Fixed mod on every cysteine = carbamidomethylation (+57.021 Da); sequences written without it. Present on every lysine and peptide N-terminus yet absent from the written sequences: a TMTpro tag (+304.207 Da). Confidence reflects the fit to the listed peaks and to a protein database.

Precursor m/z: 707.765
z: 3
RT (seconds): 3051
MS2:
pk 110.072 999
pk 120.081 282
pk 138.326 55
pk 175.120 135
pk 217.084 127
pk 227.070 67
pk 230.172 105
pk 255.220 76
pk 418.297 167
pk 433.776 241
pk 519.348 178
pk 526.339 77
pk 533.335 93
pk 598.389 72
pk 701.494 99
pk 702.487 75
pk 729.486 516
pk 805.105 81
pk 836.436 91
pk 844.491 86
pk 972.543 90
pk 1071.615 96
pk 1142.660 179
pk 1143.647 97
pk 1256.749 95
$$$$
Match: LTPLHLAVQAGSEIIVR (0.99)
PTMs: only the fixed ones | Monoisotopic mass: 2120.2642 Da | Cleavages seen: 9 of 16 | Protein: Rabankyrin-5 (Ankfy1, Q810B6) | Location: 907-923 | Order taken from the database: P3-L4, A10-V16
Peak identities:
110.072 H immonium
175.120 y_1
217.084 int. SE
418.297 b_1
433.776 b_5++
519.348 b_2
598.389 b_3-H2O
701.494 a_4
729.486 b_4
844.491 y_8
972.543 y_9
1071.615 y_10
1142.660 y_11

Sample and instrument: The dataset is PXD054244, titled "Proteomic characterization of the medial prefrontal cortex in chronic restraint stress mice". The sample under study is from Mus musculus. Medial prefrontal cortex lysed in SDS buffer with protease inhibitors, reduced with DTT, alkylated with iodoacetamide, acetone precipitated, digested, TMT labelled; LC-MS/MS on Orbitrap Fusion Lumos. Sample details: material: medial prefrontal cortex. Digestion: trypsin. Data were collected on Orbitrap Fusion Lumos.